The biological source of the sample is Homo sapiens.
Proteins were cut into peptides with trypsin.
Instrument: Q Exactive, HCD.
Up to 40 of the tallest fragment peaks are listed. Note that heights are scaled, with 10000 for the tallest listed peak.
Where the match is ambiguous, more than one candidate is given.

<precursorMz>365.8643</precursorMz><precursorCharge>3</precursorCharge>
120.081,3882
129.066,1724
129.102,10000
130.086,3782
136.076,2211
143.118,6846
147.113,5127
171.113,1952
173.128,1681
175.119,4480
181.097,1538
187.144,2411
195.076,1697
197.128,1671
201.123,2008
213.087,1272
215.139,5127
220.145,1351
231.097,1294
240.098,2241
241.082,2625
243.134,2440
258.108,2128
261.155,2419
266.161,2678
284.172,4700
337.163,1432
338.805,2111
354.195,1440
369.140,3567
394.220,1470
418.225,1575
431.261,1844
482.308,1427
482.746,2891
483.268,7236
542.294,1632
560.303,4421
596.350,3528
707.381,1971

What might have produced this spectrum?
LEEQIAQHK (0.99)

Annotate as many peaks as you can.
y1-H2O+	129.102
y1-NH3+	130.086
y1+	147.113
a2+	215.139
b2+	243.134
y2-H2O+	266.161
y2+	284.172
int. AQH	337.163
y6-NH3++	354.195
y3-H2O+	394.220
y7-H2O++	418.225
y8-H2O++	482.746
y4+	483.268
y5+	596.350
y6-NH3+	707.381

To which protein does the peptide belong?
Dystonin (DST, Q03001), residues 5537 to 5545.

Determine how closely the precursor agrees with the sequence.
Referenced to the computed m/z of 365.8646, the error is -0.9 ppm.

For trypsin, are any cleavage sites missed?
No.